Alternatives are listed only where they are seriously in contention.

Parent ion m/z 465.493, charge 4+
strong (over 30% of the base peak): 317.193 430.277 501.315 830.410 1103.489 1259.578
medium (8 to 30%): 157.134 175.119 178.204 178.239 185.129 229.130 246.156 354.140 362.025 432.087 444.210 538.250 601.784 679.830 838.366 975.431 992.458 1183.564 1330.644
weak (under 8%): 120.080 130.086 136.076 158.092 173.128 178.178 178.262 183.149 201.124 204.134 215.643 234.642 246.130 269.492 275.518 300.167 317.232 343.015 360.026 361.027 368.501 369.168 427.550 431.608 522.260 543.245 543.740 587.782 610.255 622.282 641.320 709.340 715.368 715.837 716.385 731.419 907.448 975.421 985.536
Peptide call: TDHANALDHQVGVALAAR
Posterior probability: 99%
Other contenders: -
PTMs: none
Chemical formula: C78H127N27O26
Calculated mass: 1857.9446 Da
Share of listed intensity explained: 63%
Bonds covered: 12 of 17
Protein: Regulatory-associated protein of mTOR isoform X1 (LOC113508095, A0A7E5X127)
Location: 655-672
Organism: Trichoplusia ni
Order not fixed by the main ion series: T1-H3, A4-A6, L7-D8
Explained peaks: y1 +R (175.119), y2 +A (246.156), y3 +A (317.193), y4 +L (430.277), y4 2+ (215.643), y5 +A (501.315), b3 +TDH (354.140), b6 +ANA (610.255), b8 +LD (838.366), b9 +H (975.431), b10 +Q (1103.489), b10 3+ (368.501), b11 2+ +V (601.784), b12 +G (1259.578), b13 2+ +V (679.830), y1-NH3 (158.092), y2-NH3 (229.130), y3-NH3 (300.167), b10-H2O 2+ (543.245), b10-NH3 2+ (543.740), int AL-CO (157.134), int AL (185.129)

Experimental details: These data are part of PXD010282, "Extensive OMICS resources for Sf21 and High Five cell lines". The study covers Spodoptera frugiperda and Trichoplusia ni. Conditions of this sample: strain: High Five; material: cells; extract: tryptic peptides, high pH reversed-phase prefractionated; method: MaxQuant Andromeda peak list, HCD FTMS. Digestion enzyme: trypsin. Fragment peaks have been charge-reduced to 1+ wherever their charge could be determined.